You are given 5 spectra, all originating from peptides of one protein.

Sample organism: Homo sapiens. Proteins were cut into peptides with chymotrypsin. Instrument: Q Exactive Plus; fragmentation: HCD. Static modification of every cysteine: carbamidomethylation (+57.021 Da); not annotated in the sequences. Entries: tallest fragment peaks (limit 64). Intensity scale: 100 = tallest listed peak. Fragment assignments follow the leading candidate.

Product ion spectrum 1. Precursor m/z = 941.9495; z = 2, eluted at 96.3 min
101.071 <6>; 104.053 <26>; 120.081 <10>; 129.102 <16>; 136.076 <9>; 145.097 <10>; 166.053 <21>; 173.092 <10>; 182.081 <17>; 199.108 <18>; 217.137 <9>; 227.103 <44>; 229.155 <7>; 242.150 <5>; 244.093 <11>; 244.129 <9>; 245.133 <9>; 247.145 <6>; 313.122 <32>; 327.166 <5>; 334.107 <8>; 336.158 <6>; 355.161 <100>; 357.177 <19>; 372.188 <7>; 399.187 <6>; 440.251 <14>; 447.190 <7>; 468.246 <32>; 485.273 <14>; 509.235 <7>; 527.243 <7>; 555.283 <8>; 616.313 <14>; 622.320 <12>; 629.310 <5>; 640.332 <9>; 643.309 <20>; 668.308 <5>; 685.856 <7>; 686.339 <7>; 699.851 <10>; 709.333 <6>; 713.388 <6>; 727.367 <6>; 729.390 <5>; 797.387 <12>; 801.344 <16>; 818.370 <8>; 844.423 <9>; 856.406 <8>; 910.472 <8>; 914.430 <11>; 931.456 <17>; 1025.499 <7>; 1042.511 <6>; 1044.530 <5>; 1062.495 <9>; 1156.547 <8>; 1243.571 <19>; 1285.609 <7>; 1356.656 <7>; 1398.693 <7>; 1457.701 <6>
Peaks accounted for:
182.08	y(1)
313.12	y(2)
797.39	y(6)
910.47	y(7)
1025.50	y(8)
1156.55	y(9)
1243.57	y(10)
1356.66	y(11)
173.09	b(2)
399.19	b(4)
527.24	b(5)
640.33	b(6)
727.37	b(7)
1457.70	b(13)
509.24	b(5)-H2O
622.32	b(6)-H2O
145.10	a(2)
242.15	a(3)
334.11	internal-SMD
355.16	internal-PEQ
357.18	internal-NEL
372.19	internal-KNE
447.19	internal-ISMD
468.25	internal-PEQI
485.27	internal-LKNE
101.07	imm. Q
104.05	imm. M
136.08	imm. Y
Peptide call: ATPEQISMDLKNELMY
Est. probability: 0.99
Next best: none

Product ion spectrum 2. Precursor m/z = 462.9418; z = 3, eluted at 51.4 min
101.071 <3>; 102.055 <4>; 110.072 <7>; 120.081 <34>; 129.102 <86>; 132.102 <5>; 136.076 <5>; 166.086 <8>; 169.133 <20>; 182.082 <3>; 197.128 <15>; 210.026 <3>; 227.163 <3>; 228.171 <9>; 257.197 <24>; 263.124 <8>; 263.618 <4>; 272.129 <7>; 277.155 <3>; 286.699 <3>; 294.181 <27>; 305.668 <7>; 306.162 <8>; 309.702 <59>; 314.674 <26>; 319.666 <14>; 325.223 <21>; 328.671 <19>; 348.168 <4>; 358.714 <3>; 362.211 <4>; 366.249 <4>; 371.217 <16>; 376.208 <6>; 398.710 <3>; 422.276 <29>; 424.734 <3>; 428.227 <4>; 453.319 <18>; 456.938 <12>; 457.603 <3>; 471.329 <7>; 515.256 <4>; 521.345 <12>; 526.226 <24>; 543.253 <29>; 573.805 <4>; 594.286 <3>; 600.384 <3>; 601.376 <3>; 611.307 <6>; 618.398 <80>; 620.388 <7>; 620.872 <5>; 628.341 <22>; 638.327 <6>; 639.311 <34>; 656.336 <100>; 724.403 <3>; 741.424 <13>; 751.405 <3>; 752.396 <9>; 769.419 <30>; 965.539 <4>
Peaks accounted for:
166.09	y(1)
294.18	y(2)
422.28	y(3)
521.35	y(4)
618.40	y(5)
309.70	y(5)++
543.25	b(4)
272.13	b(4)++
656.34	b(5)
328.67	b(5)++
769.42	b(6)
965.54	b(8)
277.16	y(2)-NH3
601.38	y(5)-NH3
620.87	y(10)-H2O++
526.23	b(4)-NH3
263.12	b(4)-H2O++
263.62	b(4)-NH3++
638.33	b(5)-H2O
639.31	b(5)-NH3
319.67	b(5)-H2O++
751.41	b(6)-H2O
752.40	b(6)-NH3
376.21	b(6)-H2O++
424.73	b(7)-H2O++
101.07	a(1)
515.26	a(4)
628.34	a(5)
741.42	a(6)
456.94	p-H2O+++
169.13	internal-PV-CO
197.13	internal-PV
228.17	internal-VK
257.20	internal-KK
325.22	internal-PVK
453.32	internal-PVKK
102.06	imm. E
120.08	imm. F
Peptide call: QERELLPVKKF
Est. probability: 0.99
Next best: none

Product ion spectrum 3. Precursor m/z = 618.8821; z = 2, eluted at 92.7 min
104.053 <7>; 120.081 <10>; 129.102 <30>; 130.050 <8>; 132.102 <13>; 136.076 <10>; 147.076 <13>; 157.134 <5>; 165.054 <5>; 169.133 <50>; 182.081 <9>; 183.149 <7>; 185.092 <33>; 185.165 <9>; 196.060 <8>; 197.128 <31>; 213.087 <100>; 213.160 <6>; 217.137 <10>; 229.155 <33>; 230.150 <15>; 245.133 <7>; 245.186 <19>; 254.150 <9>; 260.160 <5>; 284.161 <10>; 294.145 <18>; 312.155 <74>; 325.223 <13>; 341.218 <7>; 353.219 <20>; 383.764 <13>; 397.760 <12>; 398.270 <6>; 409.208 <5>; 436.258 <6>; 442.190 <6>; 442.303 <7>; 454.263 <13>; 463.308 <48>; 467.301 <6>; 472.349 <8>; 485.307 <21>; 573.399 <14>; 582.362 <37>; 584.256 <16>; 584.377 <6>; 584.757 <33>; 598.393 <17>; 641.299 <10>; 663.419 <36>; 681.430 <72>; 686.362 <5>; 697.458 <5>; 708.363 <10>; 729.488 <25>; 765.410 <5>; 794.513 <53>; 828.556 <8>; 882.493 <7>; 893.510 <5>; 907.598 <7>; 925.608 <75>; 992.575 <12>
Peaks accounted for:
132.10	y(1)
245.19	y(2)
472.35	y(4)
573.40	y(5)
729.49	y(7)
828.56	y(8)
925.61	y(9)
463.31	y(9)++
213.09	b(2)
312.16	b(3)
409.21	b(4)
765.41	b(8)
893.51	b(9)
992.58	b(10)
907.60	y(9)-H2O
294.15	b(3)-H2O
185.09	a(2)
284.16	a(3)
254.15	internal-PVG
353.22	internal-VPVG
442.30	internal-TKVI
454.26	internal-PVGVT
582.36	internal-PVGVTK
Peptide call: DPVPVGVTKVIL
Est. probability: 0.99
Next best: none

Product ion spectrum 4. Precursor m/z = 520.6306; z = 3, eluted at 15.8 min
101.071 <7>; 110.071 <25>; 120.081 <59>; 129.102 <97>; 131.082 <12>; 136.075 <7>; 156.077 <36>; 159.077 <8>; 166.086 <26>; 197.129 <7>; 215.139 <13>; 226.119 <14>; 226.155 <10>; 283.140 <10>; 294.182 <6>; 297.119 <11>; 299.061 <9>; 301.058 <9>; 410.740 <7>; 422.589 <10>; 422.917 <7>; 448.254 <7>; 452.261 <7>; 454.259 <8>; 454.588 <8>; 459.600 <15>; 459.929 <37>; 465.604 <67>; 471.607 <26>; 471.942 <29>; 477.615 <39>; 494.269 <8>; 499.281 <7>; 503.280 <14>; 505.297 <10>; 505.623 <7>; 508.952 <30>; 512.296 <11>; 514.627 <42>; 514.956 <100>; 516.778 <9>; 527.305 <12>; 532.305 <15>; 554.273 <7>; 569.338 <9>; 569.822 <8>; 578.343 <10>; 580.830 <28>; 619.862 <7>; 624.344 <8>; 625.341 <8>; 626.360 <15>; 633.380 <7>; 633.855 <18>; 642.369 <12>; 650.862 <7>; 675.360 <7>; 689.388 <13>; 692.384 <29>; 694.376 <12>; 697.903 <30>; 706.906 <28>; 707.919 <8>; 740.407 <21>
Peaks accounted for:
166.09	y(1)
294.18	y(2)
578.34	y(4)
692.38	y(5)
410.74	y(6)++
477.62	y(12)+++
569.34	b(5)
626.36	b(6)
740.41	b(7)
569.82	b(10)++
633.86	b(11)++
697.90	b(12)++
675.36	y(5)-NH3
650.86	y(11)-NH3++
452.26	b(4)-H2O
625.34	b(11)-NH3++
689.39	b(12)-NH3++
215.14	a(2)
514.63	p-H2O+++
514.96	p-NH3+++
527.31	internal-KNRQ
101.07	imm. Q
120.08	imm. F
Peptide call: EIRAVGNKNRQKF
Est. probability: 0.99
Next best: none

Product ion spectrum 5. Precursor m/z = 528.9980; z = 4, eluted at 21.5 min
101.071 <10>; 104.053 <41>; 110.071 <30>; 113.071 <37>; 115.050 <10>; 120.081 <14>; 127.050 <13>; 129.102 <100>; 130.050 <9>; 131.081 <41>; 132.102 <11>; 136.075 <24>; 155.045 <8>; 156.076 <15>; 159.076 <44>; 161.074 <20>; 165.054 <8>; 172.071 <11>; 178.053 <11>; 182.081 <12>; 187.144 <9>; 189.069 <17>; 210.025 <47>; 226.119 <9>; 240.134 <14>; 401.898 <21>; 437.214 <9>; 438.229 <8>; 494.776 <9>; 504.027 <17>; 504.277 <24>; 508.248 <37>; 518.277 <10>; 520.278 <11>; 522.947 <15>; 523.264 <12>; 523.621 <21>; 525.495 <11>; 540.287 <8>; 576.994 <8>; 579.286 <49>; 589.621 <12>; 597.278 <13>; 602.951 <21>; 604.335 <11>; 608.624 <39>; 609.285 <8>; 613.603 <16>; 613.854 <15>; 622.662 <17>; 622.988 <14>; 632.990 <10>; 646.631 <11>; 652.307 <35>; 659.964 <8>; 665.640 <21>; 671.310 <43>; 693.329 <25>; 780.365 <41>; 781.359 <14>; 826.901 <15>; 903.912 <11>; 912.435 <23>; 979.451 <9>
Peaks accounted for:
437.21	y(3)
508.25	y(4)
579.29	y(5)
693.33	y(6)
780.37	y(7)
979.45	y(9)
826.90	y(15)++
589.62	y(16)+++
912.44	y(17)++
608.62	y(17)+++
652.31	y(18)+++
671.31	y(19)+++
159.08	b(2)
903.91	y(17)-NH3++
131.08	a(2)
101.07	imm. Q
104.05	imm. M
120.08	imm. F
Peptide call: TGMGNSTNKKDAQSNAARDF
Est. probability: 0.99
Next best: none

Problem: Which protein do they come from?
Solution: ATP-dependent RNA helicase A (DHX9, Q08211).

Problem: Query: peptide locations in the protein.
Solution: EIRAVGNKNRQKF (22-34), TGMGNSTNKKDAQSNAARDF (46-65), ATPEQISMDLKNELMY (355-370), QERELLPVKKF (383-393), DPVPVGVTKVIL (700-711).

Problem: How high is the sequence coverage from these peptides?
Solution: Coverage: 72 of 1270 residues, 6%.